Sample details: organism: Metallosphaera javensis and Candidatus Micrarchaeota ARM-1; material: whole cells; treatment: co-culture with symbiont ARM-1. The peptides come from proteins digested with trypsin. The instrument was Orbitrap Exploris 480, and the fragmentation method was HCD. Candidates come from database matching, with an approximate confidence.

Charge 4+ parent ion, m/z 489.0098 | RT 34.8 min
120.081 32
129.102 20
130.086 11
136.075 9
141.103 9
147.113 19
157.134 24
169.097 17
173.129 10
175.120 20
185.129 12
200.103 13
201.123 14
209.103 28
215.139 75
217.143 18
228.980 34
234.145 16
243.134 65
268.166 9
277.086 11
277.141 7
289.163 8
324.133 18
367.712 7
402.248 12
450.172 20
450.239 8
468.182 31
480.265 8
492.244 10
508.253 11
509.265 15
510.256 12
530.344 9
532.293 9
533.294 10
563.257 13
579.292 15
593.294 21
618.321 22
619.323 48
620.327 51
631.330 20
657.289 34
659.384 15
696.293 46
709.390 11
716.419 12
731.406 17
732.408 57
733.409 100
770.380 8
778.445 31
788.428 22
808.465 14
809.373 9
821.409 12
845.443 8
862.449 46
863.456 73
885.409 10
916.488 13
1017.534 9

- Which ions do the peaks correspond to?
  120.081 = imm F, 157.134 = a2, 788.428 = y6, 175.120 = y1, 631.330 = y10^2, 509.265 = y8^2, 659.384 = y5, 579.292 = b6, 916.488 = y7, 185.129 = b2, 530.344 = y4, 1017.534 = y8, 450.239 = y7-NH3^2

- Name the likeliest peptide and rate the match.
  LAAGEHLPFTQEELNKR (confidence 0.99)

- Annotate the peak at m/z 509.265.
  Ion y8^2 is the peak at m/z 509.265: the last 8 residues (TQEELNKR), charge 2+.